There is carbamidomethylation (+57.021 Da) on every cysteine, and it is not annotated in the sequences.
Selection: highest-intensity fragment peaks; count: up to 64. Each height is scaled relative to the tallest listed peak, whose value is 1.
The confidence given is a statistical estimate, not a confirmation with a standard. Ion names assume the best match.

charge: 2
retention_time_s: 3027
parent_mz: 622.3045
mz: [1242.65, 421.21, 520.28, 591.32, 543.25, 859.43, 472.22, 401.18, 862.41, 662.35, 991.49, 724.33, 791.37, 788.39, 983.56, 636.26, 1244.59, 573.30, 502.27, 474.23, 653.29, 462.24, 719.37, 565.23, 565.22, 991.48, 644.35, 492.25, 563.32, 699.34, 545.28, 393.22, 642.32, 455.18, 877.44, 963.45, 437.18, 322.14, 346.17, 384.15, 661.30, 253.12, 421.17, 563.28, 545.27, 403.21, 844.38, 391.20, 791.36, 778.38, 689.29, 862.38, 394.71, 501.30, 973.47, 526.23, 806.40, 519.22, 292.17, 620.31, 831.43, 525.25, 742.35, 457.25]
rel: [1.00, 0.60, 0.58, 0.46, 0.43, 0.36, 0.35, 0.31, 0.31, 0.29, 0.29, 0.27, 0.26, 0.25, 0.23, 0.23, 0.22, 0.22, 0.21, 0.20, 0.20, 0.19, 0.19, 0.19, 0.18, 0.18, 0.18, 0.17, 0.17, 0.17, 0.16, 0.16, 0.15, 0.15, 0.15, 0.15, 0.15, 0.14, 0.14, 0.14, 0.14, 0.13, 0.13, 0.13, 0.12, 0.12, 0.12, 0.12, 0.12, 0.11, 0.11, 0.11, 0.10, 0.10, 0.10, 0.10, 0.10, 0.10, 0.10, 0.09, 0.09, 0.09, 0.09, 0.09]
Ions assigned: 253.12 -> y2+ +AY, 653.29 -> y7+, 724.33 -> y8+ +A, 421.21 -> b4+, 520.28 -> b5+ +V, 591.32 -> b6+ +A, 662.35 -> b7+ +A, 719.37 -> b8+ +G, 806.40 -> b9+ +S, 877.44 -> b10+ +A, 991.49 -> b11+ +N, 421.17 -> y4-NH3+, 565.23 -> y6-NH3+, 636.26 -> y7-NH3+, 862.41 -> y10-H2O+, 346.17 -> b3-H2O+, 502.27 -> b5-H2O+, 573.30 -> b6-H2O+, 644.35 -> b7-H2O+, 788.39 -> b9-H2O+, 859.43 -> b10-H2O+, 973.47 -> b11-H2O+, 563.32 -> a6+
Assignment: VTYGVAAGSANAY [99%]
Mods: none
Chemical formula: C55H82N14O19
Calculated mass: 1242.5881 Da
Precursor error: +5.1 ppm
Explained intensity: 44%
Cleavages seen: 8 of 12
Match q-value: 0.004
Cleavage: one end was not made by the enzyme

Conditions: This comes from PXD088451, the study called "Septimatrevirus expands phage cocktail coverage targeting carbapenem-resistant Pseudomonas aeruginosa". The sample was digested using trypsin. Acquisition was done on timsTOF HT.